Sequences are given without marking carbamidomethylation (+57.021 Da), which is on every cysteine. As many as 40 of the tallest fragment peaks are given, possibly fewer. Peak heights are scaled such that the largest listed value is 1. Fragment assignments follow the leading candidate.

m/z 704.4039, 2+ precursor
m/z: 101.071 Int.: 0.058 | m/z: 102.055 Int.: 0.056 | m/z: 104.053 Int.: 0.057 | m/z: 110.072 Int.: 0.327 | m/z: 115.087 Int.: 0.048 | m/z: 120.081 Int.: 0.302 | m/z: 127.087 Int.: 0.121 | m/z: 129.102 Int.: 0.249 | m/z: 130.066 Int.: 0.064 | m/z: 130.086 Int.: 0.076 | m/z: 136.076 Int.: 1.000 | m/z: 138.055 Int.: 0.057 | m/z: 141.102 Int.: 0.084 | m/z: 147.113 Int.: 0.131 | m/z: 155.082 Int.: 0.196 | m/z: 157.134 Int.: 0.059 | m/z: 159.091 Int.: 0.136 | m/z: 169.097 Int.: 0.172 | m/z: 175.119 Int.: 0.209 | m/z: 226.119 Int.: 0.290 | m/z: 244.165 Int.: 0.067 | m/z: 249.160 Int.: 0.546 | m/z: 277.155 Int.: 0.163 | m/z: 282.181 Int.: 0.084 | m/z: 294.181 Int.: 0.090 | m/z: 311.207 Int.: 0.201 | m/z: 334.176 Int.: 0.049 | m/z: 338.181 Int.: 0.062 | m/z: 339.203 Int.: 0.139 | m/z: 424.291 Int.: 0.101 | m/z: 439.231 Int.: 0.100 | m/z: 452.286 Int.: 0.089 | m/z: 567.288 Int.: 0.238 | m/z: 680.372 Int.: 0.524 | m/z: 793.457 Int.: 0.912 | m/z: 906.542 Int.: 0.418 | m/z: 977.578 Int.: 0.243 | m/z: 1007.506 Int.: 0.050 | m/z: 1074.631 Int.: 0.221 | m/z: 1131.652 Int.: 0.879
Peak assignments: 175.119: y1 +R; 338.181: y2 +Y; 439.231: y3 +T; 567.288: y4 +Q; 680.372: y5 +L; 793.457: y6 +L; 906.542: y7 +I; 977.578: y8 +A; 1074.631: y9 +P; 1131.652: y10 +G; 277.155: b2 +YL; 334.176: b3 +G; 249.160: a2; 127.087: internal GP-CO; 141.102: internal PA-CO; 155.082: internal GP; 169.097: internal PA; 226.119: internal GPA; 282.181: internal PAI; 339.203: internal LGPA; 101.071: Q immonium; 136.076: Y immonium
Top hit: YLGPAILLQTYR
Assignment confidence: 0.99
Theoretical neutral mass: 1406.7922 Da
Error: +0.8 ppm
Matched intensity: 76%
Bonds covered: 10 of 11
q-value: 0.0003
Order taken from the database: Y1-L2

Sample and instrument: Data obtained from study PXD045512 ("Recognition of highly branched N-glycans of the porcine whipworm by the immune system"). Material from Trichuris suis was analysed. Enzymatic digestion was performed using trypsin. Spectrometer: Q Exactive.